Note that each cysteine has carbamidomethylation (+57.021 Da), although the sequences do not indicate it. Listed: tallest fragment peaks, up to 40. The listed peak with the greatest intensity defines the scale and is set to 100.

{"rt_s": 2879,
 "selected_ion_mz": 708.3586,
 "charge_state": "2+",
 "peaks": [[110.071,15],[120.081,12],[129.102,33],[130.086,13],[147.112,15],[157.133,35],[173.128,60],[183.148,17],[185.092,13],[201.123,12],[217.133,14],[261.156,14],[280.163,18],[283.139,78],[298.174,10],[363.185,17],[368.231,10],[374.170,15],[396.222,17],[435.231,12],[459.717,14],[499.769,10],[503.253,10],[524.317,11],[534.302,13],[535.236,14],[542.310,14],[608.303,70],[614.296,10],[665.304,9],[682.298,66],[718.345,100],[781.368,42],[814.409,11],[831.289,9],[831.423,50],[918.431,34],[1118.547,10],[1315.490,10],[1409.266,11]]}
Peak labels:
147.112,y1+ +K
363.185,y3+ +TD
535.236,y5+ +GD
682.298,y6+ +F
781.368,y7+ +V
918.431,y8+ +H
459.717,y8++
1118.547,y10+ +SL
608.303,y11++ +P
201.123,b2+ +SL
298.174,b3+ +P
129.102,y1-H2O+
130.086,y1-NH3+
280.163,b3-H2O+
173.128,a2+
185.092,int PS
435.231,int PSLH
534.302,int PSLHV
110.071,H immonium
120.081,F immonium
Leading candidate: SLPSLHVFGDTDK [firm]
Chemical formula: C63H98N16O21 | Calculated monoisotopic mass: 1414.7092 Da | Explained intensity: 52% | Source protein: Esterase OVCA2 (OVCA2, Q8WZ82) | Taxon: Homo sapiens

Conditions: Organism: Homo sapiens. Precursors were fragmented using HCD.